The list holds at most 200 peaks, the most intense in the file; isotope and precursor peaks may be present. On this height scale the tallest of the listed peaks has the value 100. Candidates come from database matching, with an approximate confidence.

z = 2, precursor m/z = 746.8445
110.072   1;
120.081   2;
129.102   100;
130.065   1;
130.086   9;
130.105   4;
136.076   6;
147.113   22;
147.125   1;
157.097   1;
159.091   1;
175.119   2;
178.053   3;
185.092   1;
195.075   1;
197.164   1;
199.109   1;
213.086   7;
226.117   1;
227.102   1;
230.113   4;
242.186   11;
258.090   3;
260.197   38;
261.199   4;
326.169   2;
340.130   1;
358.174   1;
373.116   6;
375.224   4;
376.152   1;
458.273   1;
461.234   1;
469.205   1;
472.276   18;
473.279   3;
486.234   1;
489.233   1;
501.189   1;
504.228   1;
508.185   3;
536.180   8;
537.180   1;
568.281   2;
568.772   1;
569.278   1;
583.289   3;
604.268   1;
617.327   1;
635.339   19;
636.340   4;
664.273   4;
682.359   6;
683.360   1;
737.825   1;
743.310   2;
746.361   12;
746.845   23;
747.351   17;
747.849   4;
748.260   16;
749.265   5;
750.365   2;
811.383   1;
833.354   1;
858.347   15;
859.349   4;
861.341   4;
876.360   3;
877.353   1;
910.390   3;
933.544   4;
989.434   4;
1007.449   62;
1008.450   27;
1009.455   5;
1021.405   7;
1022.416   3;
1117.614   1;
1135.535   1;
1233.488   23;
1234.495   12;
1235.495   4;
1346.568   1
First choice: C(+39.99)TLKPC(+57.02)DYPDIK, probability 70%
What each peak is:
y1-H2O: 129.102
y1-NH3: 130.086
y1-H2O 13C: 130.105
imm. Y: 136.076
y1: 147.113
internal PD-CO: 185.092
internal PD: 213.086
y2-H2O: 242.186
internal PC(+57.02): 258.090
y2: 260.197
y2 13C: 261.199
internal PDI: 326.169
b3-H2O: 340.130
internal PC(+57.02)D: 373.116
y3: 375.224
internal DYP: 376.152
y4: 472.276
y4 13C: 473.279
b4: 486.234
internal YPDI: 489.233
y8++: 504.228
internal PC(+57.02)DY: 536.180
internal PC(+57.02)DY 13C: 537.180
y9++: 568.281
b5: 583.289
y5-H2O: 617.327
y5: 635.339
y5 13C: 636.340
parent++: 746.845
parent++ 13C: 747.351
parent++ 13C2: 747.849
internal PC(+57.02)DYPD: 748.260
internal PC(+57.02)DYPD 13C: 749.265
y6: 750.365
b7: 858.347
b7 13C: 859.349
y7: 910.390
y8-H2O: 989.434
y8: 1007.449
y8 13C: 1008.450
y8 13C2: 1009.455
b8: 1021.405
b8 13C: 1022.416
y9: 1135.535
b10: 1233.488
b10 13C: 1234.495
b10 13C2: 1235.495
b11: 1346.568

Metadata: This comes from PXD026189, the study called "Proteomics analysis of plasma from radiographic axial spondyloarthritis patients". The sample analysed here came from Homo sapiens. Sample details: material: depleted plasma; treatment: adalimumab; clinical group: axial spondyloarthritis, non-responder. The digest was prepared with trypsin. The instrument was Q Exactive HF.